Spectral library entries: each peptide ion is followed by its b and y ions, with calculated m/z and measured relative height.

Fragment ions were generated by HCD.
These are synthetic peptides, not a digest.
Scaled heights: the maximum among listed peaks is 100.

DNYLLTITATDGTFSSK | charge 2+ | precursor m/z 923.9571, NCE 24
```
1014.474 100 <y10>
1228.606 68 <y12>
393.140 65 <b3>
506.225 50 <b4>
913.426 37 <y9>
1127.558 37 <y11>
1341.690 36 <y13>
842.389 29 <y8>
230.077 27 <b2>
619.309 24 <b5>
720.356 14 <b6>
626.314 13 <y6>
321.177 12 <y3>
741.341 12 <y7>
1454.774 9 <y14>
468.245 7 <y4>
234.145 5 <y2>
833.440 5 <b7>
934.488 5 <b8>
569.293 2 <y5>
147.113 1 <y1>
```

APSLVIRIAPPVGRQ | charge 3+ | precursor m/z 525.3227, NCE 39
```
703.436 100 <y13^2>
659.919 30 <y12^2>
653.373 27 <y6>
603.378 26 <y11^2>
556.320 21 <y5>
553.843 12 <y10^2>
751.962 12 <y14^2>
169.097 11 <b2>
327.190 8 <y6^2>
724.410 8 <y7>
837.494 7 <y8>
256.129 4 <b3>
278.664 4 <y5^2>
360.199 4 <y3>
425.779 4 <b8^2>
459.267 4 <y4>
850.551 4 <b8>
497.301 3 <y9^2>
737.467 2 <b7>
921.588 2 <b9>
147.076 1 <y1>
```

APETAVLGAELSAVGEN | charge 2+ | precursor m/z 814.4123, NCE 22
```
319.125 100 <y3>
133.061 80 <y1>
1309.700 66 <b14>
418.193 63 <y4>
569.293 54 <b6>
682.377 53 <b7>
1210.631 43 <b13>
810.436 39 <b9>
1052.562 39 <b11>
939.478 35 <b10>
1059.532 31 <y11>
576.262 29 <y6>
818.389 29 <y8>
489.230 23 <y5>
946.448 23 <y10>
262.103 22 <y2>
739.398 21 <b8>
689.346 20 <y7>
1139.594 20 <b12>
470.225 16 <b5>
1366.721 14 <b15>
1495.764 7 <b16>
1158.600 6 <y12>
298.140 5 <b3>
399.187 5 <b4>
889.426 4 <y9>
```

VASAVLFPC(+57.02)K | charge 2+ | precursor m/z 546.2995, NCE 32
```
404.196 100 <y3>
551.265 33 <y4>
171.113 25 <b2>
664.349 20 <y5>
921.486 18 <y8>
258.145 16 <b3>
329.182 12 <b4>
763.417 11 <y6>
307.143 9 <y2>
992.523 6 <y9>
834.454 5 <y7>
147.113 4 <y1>
428.250 4 <b5>
541.334 1 <b6>
```